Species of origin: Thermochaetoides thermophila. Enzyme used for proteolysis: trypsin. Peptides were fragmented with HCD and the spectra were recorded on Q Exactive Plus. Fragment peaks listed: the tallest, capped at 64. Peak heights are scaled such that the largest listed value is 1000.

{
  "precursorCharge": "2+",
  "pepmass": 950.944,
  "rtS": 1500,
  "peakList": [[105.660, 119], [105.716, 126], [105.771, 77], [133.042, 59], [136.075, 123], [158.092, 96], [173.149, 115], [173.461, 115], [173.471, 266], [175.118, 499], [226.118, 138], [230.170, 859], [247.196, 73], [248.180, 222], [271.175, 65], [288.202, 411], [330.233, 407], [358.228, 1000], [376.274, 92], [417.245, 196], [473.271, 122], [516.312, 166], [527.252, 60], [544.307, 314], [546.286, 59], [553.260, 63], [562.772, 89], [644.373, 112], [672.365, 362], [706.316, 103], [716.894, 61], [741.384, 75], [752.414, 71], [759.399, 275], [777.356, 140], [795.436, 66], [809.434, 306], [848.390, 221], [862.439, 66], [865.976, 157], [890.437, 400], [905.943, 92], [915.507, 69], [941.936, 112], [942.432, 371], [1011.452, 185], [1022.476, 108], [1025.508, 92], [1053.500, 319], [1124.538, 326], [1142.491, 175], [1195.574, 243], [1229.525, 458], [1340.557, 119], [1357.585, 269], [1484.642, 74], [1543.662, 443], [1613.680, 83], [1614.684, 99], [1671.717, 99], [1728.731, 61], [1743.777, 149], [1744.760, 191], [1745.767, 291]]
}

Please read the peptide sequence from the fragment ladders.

The precursor at m/z 950.944, charge 2+, has a neutral mass of 1899.873 Da.

With water plus a proton (19.018) as the starting point, the y ladder from the C-terminus reads:
y1 175.118: +156.100 = R
y2 288.202: +113.084 = L/I
y3 417.245: +129.043 = E
y4 546.286: +129.041 = E
y5 706.316: +160.030 = C(+57.02)
y6 777.356: +71.040 = A
y7 848.390: +71.034 = A
y8 1011.452: +163.062 = Y
y9 1142.491: +131.039 = M
y10 1229.525: +87.034 = S
y11 1357.585: +128.060 = Q
y12 1543.662: +186.077 = W
Last y ion to whole peptide (MH+): 357.22 = Q with the terminal +229.16

b ions in order from the N-terminus, measured from a proton (1.007):
b1 358.228: +357.221 = Q with the terminal +229.16
b2 544.307: +186.079 = W
b3 672.365: +128.058 = Q
b4 759.399: +87.034 = S
b5 890.437: +131.038 = M
b6 1053.500: +163.063 = Y
b7 1124.538: +71.038 = A
b8 1195.574: +71.036 = A
b10 1484.642: +289.068 = a gap that could be C(+57.02) + E
b11 1613.680: +129.038 = E
MH+ - H2O - last b ion: 269.19 = a gap that could be L/I + R

The spectrum matches (+229.16)-QWQSMYAAC(+57.02)EELR, whose calculated mass is 1899.881 Da. Telling L from I takes more than these masses.

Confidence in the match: high, 99%
Ions assigned: C(cam) immonium (133.042), Y immonium (136.075), y1-NH3 (158.092), y1 (175.118), tag ion (230.170), y2-NH3 (271.175), y2 (288.202), a1 (330.233), b1 (358.228), y3 (417.245), a2 (516.312), b2 (544.307), y4 (546.286), a3 (644.373), b3 (672.365), y5 (706.316), b4-H2O (741.384), b4 (759.399), y6 (777.356), y7 (848.390), a5 (862.439), b5 (890.437), parent-H2O^2 (941.936), parent-NH3^2 (942.432), y8 (1011.452), a6 (1025.508), b6 (1053.500), b7 (1124.538), y9 (1142.491), b8 (1195.574), y10 (1229.525), y11-NH3 (1340.557), y11 (1357.585), b10 (1484.642), y12 (1543.662), b11 (1613.680), b11 13C (1614.684)